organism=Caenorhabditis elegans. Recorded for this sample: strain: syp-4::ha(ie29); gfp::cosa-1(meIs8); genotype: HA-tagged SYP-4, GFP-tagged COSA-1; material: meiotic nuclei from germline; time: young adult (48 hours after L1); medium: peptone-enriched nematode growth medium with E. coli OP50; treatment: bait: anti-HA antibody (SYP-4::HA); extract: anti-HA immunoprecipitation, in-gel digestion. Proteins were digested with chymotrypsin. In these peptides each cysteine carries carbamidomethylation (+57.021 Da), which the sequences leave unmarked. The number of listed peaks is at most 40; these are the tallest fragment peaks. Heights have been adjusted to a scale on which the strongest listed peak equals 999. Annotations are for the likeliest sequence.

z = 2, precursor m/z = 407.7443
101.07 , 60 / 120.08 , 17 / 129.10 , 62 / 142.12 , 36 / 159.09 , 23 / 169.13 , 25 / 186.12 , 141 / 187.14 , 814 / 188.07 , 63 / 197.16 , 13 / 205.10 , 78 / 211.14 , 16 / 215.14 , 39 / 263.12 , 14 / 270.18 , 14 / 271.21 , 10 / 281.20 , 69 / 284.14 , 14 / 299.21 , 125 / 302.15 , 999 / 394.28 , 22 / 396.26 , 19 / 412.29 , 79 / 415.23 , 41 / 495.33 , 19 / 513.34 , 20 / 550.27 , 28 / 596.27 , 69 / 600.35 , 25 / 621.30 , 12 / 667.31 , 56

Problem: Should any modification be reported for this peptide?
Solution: Negative.

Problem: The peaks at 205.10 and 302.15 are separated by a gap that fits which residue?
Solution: A difference of 97.05 is observed; it matches proline (P), residue mass 97.05.

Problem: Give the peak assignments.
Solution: 159.09 immonium W | 186.12 int GK | 187.14 a2 | 205.10 y1 | 211.14 int IP | 215.14 b2 | 284.14 y2-H2O | 299.21 int LGK | 302.15 y2 | 396.26 int GKIP | 412.29 int LGKI | 415.23 y3 | 495.33 b5-H2O | 513.34 b5 | 600.35 y5

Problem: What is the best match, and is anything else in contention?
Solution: TLGKIPW 98%

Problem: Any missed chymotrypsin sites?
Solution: Number missed: 1, directly after L2.